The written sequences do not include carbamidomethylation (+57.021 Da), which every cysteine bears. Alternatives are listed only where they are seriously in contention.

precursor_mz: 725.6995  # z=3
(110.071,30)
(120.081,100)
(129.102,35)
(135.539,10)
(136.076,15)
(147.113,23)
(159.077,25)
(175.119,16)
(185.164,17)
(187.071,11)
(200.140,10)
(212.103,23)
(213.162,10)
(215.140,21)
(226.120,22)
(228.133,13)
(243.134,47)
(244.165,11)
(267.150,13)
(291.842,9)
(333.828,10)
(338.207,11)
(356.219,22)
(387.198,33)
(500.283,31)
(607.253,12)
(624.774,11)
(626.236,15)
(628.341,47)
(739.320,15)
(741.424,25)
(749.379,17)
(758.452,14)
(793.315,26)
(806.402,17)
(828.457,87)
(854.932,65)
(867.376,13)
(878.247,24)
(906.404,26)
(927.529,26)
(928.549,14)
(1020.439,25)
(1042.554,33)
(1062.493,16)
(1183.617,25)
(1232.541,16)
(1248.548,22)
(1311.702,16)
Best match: DAPDHQELNLDVSLQLPS[+27.9949]R (0.85)
Mods: formylation on S18 | Elemental formula: C92H147N27O34 | Backbone bonds with an ion: 12 of 18 | Protein's organism: Homo sapiens | Stretches of unproven order: D1-A2, P3-E7, P17-S18
Peaks accounted for: 175.119 is y1+, 387.198 is y3+, 500.283 is y4+, 628.341 is y5+, 741.424 is y6+, 828.457 is y7+, 927.529 is y8+, 1042.554 is y9+, 187.071 is b2+, 793.315 is b7+, 906.404 is b8+, 1020.439 is b9+, 1248.548 is b11+, 624.774 is b11++, 159.077 is a2+, 200.140 is int. LN-CO, 215.140 is int. EL-CO, 228.133 is int. LN, 243.134 is int. EL, 110.071 is imm H

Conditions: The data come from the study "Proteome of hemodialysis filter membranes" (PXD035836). Origin (species): Homo sapiens. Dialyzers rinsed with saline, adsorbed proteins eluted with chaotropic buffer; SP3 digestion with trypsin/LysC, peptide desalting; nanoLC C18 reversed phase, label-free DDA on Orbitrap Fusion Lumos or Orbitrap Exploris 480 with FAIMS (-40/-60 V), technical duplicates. Sample details: material: hemodialysis membrane eluate; clinical group: end stage renal disease; treatment: hemodialysis; extract: chaotropic buffer elution; time: day 9; method: Orbitrap Exploris 480 with FAIMS. The protease here was trypsin. Fragmentation: HCD.